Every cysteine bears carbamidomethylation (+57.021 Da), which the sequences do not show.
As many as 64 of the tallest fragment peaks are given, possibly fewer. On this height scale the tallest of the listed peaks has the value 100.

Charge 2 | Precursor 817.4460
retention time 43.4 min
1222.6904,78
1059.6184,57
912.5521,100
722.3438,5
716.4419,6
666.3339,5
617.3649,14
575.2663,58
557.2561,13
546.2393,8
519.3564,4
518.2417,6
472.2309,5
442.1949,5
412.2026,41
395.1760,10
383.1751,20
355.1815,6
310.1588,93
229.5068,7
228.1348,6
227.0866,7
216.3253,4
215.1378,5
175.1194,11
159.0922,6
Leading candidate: GK[+226.0776]YFPVVSLLER
Estimated probability: 85%
Modifications: biotinylation on K2; Molecular formula: C77H120N18O19S; Theoretical neutral mass: 1632.8698 Da; Matched intensity: 69%; Order not shown by the fragments: G1-K2, P5-V6, S8-E11
Peak identities: {"y1": 175.1194, "b2-NH3": 395.1760, "b2": 412.2026, "internal K[+226.0776]Y": 518.2417, "b3-H2O": 557.2561, "b3": 575.2663, "y5": 617.3649, "y6": 716.4419, "b4": 722.3438, "y8": 912.5521, "y9": 1059.6184, "y10": 1222.6904}

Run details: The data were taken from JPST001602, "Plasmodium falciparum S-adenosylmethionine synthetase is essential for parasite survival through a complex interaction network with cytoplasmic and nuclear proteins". Recorded for this sample: organism: Plasmodium falciparum; strain: NF54; extract: streptavidin pull-down of biotinylated proteins; method: nanoLC-MS/MS Orbitrap Exploris 480 DDA positive mode. The peptides come from proteins digested with trypsin. The data were collected using HCD fragmentation.